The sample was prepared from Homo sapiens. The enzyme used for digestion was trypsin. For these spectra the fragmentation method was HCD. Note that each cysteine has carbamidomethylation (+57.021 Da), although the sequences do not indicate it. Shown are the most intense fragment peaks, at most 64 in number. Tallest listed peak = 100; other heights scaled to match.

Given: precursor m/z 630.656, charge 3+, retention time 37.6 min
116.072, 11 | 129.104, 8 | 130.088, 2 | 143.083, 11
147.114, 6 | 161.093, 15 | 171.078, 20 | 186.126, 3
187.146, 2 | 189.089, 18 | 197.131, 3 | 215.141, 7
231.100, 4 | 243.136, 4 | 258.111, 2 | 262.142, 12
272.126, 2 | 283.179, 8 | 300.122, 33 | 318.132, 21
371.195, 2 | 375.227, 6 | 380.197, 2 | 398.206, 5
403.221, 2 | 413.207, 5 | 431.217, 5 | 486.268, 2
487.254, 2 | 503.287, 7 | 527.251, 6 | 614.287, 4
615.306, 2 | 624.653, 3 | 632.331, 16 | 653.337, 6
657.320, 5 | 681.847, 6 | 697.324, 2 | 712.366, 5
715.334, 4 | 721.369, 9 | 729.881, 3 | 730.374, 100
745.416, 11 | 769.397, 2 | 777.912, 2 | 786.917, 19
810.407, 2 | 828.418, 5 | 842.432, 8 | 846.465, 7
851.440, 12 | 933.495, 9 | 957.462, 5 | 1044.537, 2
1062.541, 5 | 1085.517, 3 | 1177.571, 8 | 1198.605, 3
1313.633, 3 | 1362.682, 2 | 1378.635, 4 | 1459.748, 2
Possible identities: {"STELPGKN[Deamidated]ESTIEQIDK": 0.99}
Mods: deamidation on N8 | Elemental formula: C79H132N20O33 | Calculated mass: 1888.9266 Da | Matched intensity: 87% | From protein: Tyrosine-protein phosphatase non-receptor type 12 (PTPN12, Q05209) | Protein's organism: Homo sapiens | Measured neutral mass: 1888.946 Da
Fragment assignments:
116.072, 11 [none] | 129.104, 8 [y_1-H2O] | 130.088, 2 [y_1-NH3] | 143.083, 11 [none]
147.114, 6 [y_1] | 161.093, 15 [a_2] | 171.078, 20 [b_2-H2O] | 186.126, 3 [internal GK]
187.146, 2 [internal TI-CO] | 189.089, 18 [b_2] | 197.131, 3 [internal TI-H2O] | 215.141, 7 [internal TI]
231.100, 4 [internal TE] | 243.136, 4 [internal EL] | 258.111, 2 [internal EQ] | 262.142, 12 [y_2]
272.126, 2 [none] | 283.179, 8 [internal PGK] | 300.122, 33 [b_3-H2O] | 318.132, 21 [b_3]
371.195, 2 [internal IEQ] | 375.227, 6 [y_3] | 380.197, 2 [none] | 398.206, 5 [internal PGKN[Deamidated]]
403.221, 2 [a_4] | 413.207, 5 [b_4-H2O] | 431.217, 5 [b_4] | 486.268, 2 [none]
487.254, 2 [none] | 503.287, 7 [y_4] | 527.251, 6 [internal PGKN[Deamidated]E] | 614.287, 4 [internal PGKN[Deamidated]ES]
615.306, 2 [y_5-NH3] | 624.653, 3 [precursor-H2O^3] | 632.331, 16 [y_5] | 653.337, 6 [y_11^2]
657.320, 5 [none] | 681.847, 6 [y_12^2] | 697.324, 2 [none] | 712.366, 5 [none]
715.334, 4 [none] | 721.369, 9 [y_13-H2O^2] | 729.881, 3 [none] | 730.374, 100 [y_13^2]
745.416, 11 [y_6] | 769.397, 2 [none] | 777.912, 2 [y_14-H2O^2] | 786.917, 19 [y_14^2]
810.407, 2 [b_8-H2O] | 828.418, 5 [b_8] | 842.432, 8 [y_15-H2O^2] | 846.465, 7 [y_7]
851.440, 12 [y_15^2] | 933.495, 9 [y_8] | 957.462, 5 [b_9] | 1044.537, 2 [y_9-H2O]
1062.541, 5 [y_9] | 1085.517, 3 [none] | 1177.571, 8 [y_10] | 1198.605, 3 [none]
1313.633, 3 [none] | 1362.682, 2 [y_12] | 1378.635, 4 [none] | 1459.748, 2 [y_13]